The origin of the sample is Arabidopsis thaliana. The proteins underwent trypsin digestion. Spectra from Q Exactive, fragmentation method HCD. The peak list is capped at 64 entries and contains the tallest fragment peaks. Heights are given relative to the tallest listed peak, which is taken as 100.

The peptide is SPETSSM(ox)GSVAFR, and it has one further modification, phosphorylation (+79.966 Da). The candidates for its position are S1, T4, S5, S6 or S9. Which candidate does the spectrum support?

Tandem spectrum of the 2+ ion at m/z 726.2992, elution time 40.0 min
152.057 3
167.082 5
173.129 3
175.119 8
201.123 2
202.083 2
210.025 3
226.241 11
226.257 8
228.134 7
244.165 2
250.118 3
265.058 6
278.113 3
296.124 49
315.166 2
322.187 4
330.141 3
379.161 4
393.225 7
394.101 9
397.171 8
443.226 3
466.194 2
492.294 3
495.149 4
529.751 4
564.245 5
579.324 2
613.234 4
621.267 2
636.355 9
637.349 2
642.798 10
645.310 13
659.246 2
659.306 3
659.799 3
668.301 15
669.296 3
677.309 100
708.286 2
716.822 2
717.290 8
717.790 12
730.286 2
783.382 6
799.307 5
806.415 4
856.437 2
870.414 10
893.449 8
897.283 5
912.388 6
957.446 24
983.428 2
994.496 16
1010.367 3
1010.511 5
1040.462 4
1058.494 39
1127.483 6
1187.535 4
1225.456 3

Checked against b3 at 394.101, y12++ at 642.798 and y10 at 1058.494: S1 fits, no fit for T4. When tested against y12++ at 642.798, y9 at 957.446 and y10 at 1058.494, the placement at S1 holds and the placement at S5 does not. The signal assigned to y8 at 870.414, y9 at 957.446 and y10 at 1058.494 is compatible with S1 and not with S6. It is on S1, making the peptide S(ph)PETSSM(ox)GSVAFR.

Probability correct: 99%
Peak identities: 167.08 -> b2-H3PO4; 175.12 -> y1; 265.06 -> b2; 296.12 -> b3-H3PO4; 315.17 -> internal GSVA; 322.19 -> y2; 393.23 -> y3; 394.10 -> b3; 397.17 -> b4-H3PO4; 492.29 -> y4; 495.15 -> b4; 529.75 -> y10++; 579.32 -> y5; 642.80 -> y12++; 677.31 -> precursor-H3PO4++; 717.29 -> precursor-H2O++; 717.79 -> precursor-NH3++; 783.38 -> y7; 806.42 -> y8-CH4SO; 870.41 -> y8; 893.45 -> y9-CH4SO; 957.45 -> y9; 994.50 -> y10-CH4SO; 1058.49 -> y10; 1187.54 -> y11